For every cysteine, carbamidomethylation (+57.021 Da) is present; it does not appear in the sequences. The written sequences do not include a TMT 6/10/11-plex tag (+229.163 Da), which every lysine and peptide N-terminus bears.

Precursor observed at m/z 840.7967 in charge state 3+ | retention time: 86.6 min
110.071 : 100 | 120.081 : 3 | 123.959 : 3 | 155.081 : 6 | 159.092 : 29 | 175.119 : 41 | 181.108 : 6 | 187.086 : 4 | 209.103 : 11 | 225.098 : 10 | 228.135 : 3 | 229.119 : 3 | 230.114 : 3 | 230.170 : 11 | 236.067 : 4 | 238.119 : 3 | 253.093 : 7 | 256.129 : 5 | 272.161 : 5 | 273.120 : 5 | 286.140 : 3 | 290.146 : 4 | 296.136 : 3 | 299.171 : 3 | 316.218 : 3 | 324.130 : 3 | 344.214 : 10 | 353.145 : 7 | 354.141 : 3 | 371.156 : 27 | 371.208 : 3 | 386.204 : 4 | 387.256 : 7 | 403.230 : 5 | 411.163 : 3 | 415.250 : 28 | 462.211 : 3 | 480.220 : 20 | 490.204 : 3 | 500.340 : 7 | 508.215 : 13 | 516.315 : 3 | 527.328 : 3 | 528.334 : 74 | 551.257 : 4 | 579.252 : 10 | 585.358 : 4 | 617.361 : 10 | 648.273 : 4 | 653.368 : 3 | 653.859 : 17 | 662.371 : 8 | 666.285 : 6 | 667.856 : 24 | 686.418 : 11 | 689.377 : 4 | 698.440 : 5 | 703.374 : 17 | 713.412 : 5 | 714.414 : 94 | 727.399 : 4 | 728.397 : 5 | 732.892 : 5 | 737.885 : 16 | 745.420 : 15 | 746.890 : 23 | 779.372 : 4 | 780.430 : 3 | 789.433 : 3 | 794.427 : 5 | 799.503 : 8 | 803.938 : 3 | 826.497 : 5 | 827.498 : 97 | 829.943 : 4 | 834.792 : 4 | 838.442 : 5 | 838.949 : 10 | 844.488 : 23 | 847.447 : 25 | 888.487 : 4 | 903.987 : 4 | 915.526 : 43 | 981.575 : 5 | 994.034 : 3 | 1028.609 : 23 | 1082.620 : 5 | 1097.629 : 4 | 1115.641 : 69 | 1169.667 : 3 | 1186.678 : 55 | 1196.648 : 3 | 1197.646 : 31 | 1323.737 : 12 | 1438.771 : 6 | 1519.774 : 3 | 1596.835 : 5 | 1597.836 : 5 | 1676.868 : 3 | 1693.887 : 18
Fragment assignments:
y1 175.12
y2 290.15
y3 403.23
y4 516.32
y5 617.36
y6 745.42
y7 844.49
y8 915.53
y9 1028.61
y10 1115.64
y11 1186.68
y12 1323.74
y12²⁺ 662.37
y13 1438.77
y15 1596.84
y16 1693.89
y16²⁺ 847.45
y17²⁺ 903.99
b1 344.21
b2 415.25
b3 528.33
b4 714.41
b5 827.50
b7 981.58
b8 1082.62
b9 1197.65
b10²⁺ 667.86
b11²⁺ 703.37
b12²⁺ 746.89
b14²⁺ 838.95
b15²⁺ 888.49
y2-NH3 273.12
y3-NH3 386.20
y6-NH3 728.40
y10-H2O 1097.63
y12-H2O²⁺ 653.37
y12-NH3²⁺ 653.86
y16-H2O²⁺ 838.44
b12-H2O²⁺ 737.89
b13-H2O²⁺ 794.43
b14-H2O²⁺ 829.94
b17-H2O²⁺ 994.03
a1 316.22
a2 387.26
a3 500.34
a4 686.42
a5 799.50
a9 1169.67
precursor-H2O³⁺ 834.79
int(PG) 155.08
int(HA-CO) 181.11
int(HA) 209.10
int(DH-CO) 225.10
int(VQ) 228.14
int(LD) 229.12
int(QT) 230.11
int(PGT-H2O) 238.12
int(DH) 253.09
int(PGT) 256.13
int(ASI) 272.16
int(HAS) 296.14
int(AVQ) 299.17
int(DHA) 324.13
int(TDH) 354.14
int(PGTD) 371.16
int(ALW) 371.21
int(GTDH) 411.16
int(PGTDH) 508.22
int(PGTDHA) 579.25
imm. H 110.07
imm. W 159.09
intact tag 230.17
y15 M+1 1597.84
Suggested sequence: NALWLPGTDHASIAVQTILDR
Est. probability: 99%
PTMs: only the fixed ones; Chemical formula: C110[13C]4H183N30[15N]O33; Matched intensity: 91%; Organism: Synechococcus sp.; Residues the ladder does not order: none

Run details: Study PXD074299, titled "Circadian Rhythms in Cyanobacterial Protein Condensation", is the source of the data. The sample was sourced from Synechococcus elongatus PCC 7942 = FACHB-805. Sample conditions: strain: PCC 7942; time: dawn; extract: soluble supernatant fraction. Proteolysis was carried out with trypsin. Run on Orbitrap Fusion Lumos, fragmented with HCD.